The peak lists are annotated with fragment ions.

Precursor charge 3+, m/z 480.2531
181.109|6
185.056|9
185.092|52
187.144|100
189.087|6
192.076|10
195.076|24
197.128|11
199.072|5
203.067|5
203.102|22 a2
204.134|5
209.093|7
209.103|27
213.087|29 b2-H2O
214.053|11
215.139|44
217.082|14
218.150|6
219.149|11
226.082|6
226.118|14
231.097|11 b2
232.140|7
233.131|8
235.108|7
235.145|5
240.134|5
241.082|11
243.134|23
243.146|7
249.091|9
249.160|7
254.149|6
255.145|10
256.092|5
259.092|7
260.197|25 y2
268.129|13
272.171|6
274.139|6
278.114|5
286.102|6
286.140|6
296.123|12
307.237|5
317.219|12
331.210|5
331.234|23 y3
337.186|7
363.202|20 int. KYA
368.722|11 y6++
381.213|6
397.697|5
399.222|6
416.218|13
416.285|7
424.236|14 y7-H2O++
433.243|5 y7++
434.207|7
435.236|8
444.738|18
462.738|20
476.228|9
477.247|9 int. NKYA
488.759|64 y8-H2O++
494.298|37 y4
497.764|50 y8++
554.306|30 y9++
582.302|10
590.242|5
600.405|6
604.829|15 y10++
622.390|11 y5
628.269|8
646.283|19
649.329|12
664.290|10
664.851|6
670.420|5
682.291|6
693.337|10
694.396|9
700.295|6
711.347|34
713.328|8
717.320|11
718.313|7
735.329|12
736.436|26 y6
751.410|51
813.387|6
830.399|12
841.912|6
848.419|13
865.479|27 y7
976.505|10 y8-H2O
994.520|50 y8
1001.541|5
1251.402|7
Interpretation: ETTIEENKYAIK, 99%
PTMs: none | Molecular formula: C63H103N15O23 | Intensity explained: 34% | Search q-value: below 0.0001 | Taxon: Chlorobaculum tepidum | Precursor neutral mass: 1437.737 Da | Residues whose order the peaks leave open: E1-T2, I11-K12

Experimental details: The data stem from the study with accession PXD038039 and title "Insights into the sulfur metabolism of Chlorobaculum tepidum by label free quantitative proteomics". The sample was taken from Chlorobaculum tepidum TLS. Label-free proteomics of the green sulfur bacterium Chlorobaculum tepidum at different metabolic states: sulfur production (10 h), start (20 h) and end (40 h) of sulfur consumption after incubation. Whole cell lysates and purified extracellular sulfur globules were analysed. The proteins were cleaved with trypsin. Fragmentation method: HCD.